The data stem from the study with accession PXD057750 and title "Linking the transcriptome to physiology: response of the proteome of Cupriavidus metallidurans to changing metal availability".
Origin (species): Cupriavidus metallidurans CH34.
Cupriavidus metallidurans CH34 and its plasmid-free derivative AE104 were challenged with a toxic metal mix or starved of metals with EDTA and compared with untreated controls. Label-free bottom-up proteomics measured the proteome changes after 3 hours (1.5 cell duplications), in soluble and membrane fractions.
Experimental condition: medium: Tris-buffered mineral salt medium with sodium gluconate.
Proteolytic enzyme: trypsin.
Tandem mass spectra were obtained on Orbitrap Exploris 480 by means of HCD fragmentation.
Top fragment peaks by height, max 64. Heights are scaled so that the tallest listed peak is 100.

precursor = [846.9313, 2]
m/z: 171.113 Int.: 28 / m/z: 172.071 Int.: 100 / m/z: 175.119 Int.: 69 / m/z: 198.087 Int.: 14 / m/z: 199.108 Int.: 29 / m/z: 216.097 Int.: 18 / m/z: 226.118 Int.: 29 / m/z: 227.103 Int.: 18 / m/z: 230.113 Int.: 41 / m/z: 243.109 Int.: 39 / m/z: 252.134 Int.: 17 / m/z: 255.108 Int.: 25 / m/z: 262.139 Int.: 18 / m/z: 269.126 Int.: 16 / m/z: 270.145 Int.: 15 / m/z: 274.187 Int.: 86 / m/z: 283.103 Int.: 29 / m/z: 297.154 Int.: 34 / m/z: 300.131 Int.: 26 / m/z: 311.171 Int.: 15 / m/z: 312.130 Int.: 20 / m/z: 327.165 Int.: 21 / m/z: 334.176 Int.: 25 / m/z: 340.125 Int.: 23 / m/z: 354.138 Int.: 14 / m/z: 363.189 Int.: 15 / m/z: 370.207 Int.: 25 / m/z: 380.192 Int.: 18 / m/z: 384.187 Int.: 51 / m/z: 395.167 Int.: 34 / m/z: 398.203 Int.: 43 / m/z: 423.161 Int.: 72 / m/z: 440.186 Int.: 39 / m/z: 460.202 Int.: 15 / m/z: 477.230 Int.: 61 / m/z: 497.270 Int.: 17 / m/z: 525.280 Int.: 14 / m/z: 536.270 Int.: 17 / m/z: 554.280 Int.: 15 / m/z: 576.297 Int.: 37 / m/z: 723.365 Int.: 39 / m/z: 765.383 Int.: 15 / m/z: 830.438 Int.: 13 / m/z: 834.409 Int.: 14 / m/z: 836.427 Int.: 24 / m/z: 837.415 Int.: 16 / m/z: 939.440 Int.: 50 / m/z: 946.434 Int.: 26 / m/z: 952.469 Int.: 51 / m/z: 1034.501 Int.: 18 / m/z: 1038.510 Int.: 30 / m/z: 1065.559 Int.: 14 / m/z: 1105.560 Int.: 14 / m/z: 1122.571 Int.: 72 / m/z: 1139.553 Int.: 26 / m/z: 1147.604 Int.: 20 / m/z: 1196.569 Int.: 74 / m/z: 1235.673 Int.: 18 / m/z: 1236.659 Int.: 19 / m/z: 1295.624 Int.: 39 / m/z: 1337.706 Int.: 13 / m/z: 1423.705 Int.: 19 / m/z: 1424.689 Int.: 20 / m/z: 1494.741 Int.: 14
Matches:
  [Carbamidomethyl]-GGAGGTIGLTQFVNTDK	70%
Marked peaks: 172.07 -> b2, 1122.57 -> y10, 477.23 -> y4, 952.47 -> y8, 243.11 -> b3, 440.19 -> b6-H2O, 723.37 -> y6, 576.30 -> y5, 300.13 -> b4, 216.10 -> int GGT, 262.14 -> y2, 1235.67 -> y11, 363.19 -> y3, 460.20 -> y4-NH3, 198.09 -> int GGT-H2O, 1105.56 -> y10-NH3, 834.41 -> y7-NH3, 1065.56 -> y9